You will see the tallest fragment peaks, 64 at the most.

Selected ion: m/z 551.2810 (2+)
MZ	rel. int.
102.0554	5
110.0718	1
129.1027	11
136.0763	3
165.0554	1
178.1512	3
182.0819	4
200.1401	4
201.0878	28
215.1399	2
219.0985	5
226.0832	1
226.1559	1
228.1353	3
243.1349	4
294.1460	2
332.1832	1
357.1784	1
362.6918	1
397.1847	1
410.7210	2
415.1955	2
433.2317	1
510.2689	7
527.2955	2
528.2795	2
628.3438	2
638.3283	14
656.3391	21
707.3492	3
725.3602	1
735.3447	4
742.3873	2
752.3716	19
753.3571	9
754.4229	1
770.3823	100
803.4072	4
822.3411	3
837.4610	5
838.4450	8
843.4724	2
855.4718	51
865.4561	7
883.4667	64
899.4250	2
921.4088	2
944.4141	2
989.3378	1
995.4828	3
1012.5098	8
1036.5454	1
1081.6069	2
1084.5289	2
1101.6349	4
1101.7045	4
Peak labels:
y(2)	219.0985
y(3)	332.1832
y(7)	843.4724
b(3)	415.1955
b(4)	528.2795
b(5)	656.3391
b(6)	770.3823
b(7)	883.4667
b(8)	1012.5098
y(2)-H2O	201.0878
b(3)-H2O	397.1847
b(4)-H2O	510.2689
b(5)-H2O	638.3283
b(6)-H2O	752.3716
b(6)-NH3	753.3571
b(7)-H2O	865.4561
b(7)-H2O²⁺	433.2317
b(8)-NH3	995.4828
a(1)	102.0554
a(5)	628.3438
a(6)	742.3873
a(7)	855.4718
internal NI-CO	200.1401
internal IE-CO	215.1399
internal NI	228.1353
internal IE	243.1349
internal NIE	357.1784
internal ERLQ	527.2955
Ranking: {"EERLQNIEA": "99%"}
Mods: none
Elemental formula: C45H76N14O18
Mass error: +1.1 ppm
Protein: MAP3K12-binding inhibitory protein 1 (MBIP, Q9NS73)
Protein positions: 249-257
Measured neutral mass: 1100.547 Da
Residues the ladder does not order: none

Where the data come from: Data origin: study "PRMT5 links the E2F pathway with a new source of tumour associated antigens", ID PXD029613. This sample is of Homo sapiens origin. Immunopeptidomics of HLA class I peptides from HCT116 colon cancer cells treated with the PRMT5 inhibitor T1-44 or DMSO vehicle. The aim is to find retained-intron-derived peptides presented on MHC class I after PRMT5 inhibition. Experimental condition: strain: HCT116; material: colon cancer cells. The workflow contained no protease digestion step. Data were collected on Orbitrap Fusion Lumos.